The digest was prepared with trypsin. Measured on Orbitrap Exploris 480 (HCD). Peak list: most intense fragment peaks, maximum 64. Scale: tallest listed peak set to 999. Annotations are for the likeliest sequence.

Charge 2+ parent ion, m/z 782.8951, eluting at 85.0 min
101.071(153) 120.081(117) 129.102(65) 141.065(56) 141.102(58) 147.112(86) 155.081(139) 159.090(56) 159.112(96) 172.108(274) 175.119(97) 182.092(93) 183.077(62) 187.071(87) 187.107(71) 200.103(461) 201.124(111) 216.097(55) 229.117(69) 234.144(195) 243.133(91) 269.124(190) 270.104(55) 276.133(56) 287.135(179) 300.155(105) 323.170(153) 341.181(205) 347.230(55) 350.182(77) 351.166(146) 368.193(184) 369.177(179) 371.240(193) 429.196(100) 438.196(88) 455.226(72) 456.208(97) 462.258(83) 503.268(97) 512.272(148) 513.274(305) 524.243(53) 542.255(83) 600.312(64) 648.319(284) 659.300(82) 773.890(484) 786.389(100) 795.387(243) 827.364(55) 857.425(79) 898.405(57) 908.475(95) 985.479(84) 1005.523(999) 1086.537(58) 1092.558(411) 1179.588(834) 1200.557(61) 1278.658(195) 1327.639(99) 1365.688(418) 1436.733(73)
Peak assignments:
y(1) +K	147.112
y(2) +S	234.144
y(3) +I	347.230
y(4) +D	462.258
y(6) +GE	648.319
y(7) +F	795.387
y(8) +L	908.475
y(9) +P	1005.523
y(9) 2+	503.268
y(10) +S	1092.558
y(11) +S	1179.588
y(12) +V	1278.658
y(13) +S	1365.688
y(14) +A	1436.733
b(2) +QA	200.103
b(3) +S	287.135
y(1)-H2O	129.102
b(2)-H2O	182.092
b(2)-NH3	183.077
b(3)-H2O	269.124
b(4)-H2O	368.193
b(4)-NH3	369.177
b(5)-H2O	455.226
b(5)-NH3	456.208
b(6)-H2O	542.255
b(12)-H2O	1200.557
a(1)	101.071
a(2)	172.108
parent-H2O 2+	773.890
internal-SV-CO	159.112
internal-GE	187.071
internal-SV	187.107
internal-IS	201.124
internal-DI	229.117
internal-PLFGED	659.300
Imm-F	120.081
Best hit: QASVSSPLFGEDISK
Est. probability: 99%
Monoisotopic mass: 1563.7781 Da | Share of listed intensity explained: 72% | Bond coverage: 13 of 14 | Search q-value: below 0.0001 | Stretches of unproven order: G10-E11